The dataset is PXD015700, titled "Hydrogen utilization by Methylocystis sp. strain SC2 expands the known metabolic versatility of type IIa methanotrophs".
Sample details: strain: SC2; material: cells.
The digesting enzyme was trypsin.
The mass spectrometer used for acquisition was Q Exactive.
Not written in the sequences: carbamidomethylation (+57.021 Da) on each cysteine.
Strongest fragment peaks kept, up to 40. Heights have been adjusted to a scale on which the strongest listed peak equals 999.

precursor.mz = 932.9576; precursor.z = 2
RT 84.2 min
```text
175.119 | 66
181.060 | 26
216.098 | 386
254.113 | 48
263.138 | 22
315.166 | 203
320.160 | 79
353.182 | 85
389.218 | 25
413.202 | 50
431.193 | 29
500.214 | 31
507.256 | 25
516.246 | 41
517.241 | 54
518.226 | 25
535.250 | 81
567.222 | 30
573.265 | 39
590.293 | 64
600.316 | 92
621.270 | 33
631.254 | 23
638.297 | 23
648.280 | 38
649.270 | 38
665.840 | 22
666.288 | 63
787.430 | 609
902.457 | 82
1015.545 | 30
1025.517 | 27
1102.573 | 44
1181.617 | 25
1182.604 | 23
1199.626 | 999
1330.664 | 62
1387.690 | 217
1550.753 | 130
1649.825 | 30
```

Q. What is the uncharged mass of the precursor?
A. 1863.901 Da, calculated as (m/z − 1.00728) × 2.

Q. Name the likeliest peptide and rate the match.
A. SQVYGMPSLDPSTIVDR (prob. 0.99)

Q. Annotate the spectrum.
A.
y1	175.12
b2	216.10
int. VY	263.14
b3	315.17
int. VYG	320.16
y3	389.22
int. PSLD	413.20
a5	507.26
b5-H2O	517.24
b5-NH3	518.23
b5	535.25
y11^2+	600.32
a6	638.30
b6-H2O	648.28
b6-NH3	649.27
y12^2+	665.84
b6	666.29
y7	787.43
y8	902.46
y9	1015.55
y10	1102.57
y11-H2O	1181.62
y11-NH3	1182.60
y11	1199.63
y12	1330.66
y13	1387.69
y14	1550.75
y15	1649.83

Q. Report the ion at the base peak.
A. Peak at m/z 1199.626, assigned y11: the last 11 residues (PSLDPSTIVDR), charge 1+.